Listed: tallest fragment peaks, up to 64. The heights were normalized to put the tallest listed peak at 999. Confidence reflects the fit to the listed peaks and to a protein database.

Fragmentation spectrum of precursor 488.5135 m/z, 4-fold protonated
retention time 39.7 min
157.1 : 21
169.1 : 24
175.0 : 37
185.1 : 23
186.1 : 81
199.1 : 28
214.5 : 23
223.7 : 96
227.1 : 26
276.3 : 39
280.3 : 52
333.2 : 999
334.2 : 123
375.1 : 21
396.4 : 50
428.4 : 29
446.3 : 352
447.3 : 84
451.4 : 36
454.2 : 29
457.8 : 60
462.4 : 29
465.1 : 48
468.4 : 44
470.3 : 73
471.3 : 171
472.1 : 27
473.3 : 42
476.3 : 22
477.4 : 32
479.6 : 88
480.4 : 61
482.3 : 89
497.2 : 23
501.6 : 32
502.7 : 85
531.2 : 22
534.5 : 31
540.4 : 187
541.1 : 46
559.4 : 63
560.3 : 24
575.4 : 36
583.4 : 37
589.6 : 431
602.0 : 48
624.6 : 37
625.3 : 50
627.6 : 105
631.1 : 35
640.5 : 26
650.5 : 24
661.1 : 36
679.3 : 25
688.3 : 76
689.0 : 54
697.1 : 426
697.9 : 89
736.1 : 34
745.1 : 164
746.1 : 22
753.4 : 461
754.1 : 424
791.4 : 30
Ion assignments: 169.1 = b2-NH3 | 186.1 = b2 | 223.7 = y4 2+ | 276.3 = y2 | 333.2 = y3 or b3 | 446.3 = y4 | 447.3 = y4 M+1 | 502.7 = b13 3+ | 540.4 = y14 3+ or b14 3+ | 559.4 = y5 | 560.3 = y5 M+1 | 589.6 = y15 3+ | 625.3 = b5 | 627.6 = y16 3+ | 697.1 = b12 2+ | 753.4 = b6 or b13 2+
Proposed peptides:
1. ANFYEKGDKPLEIIGTR - 99%
Monoisotopic mass: 1950.0211 Da
Intensity explained: 57%
Bond coverage: 6 of 16
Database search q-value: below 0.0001
From protein: Valine--tRNA ligase (valS, A0A9X5LTV8)
Protein positions: 386-402
Measured neutral mass: 1950.025 Da

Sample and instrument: The biological material was derived from Cutibacterium granulosum DSM 20700. Digestion protease: trypsin. Fragment spectra were generated by CID and measured on Orbitrap Fusion Lumos. Expect fragment mass errors of up to 0.5 m/z.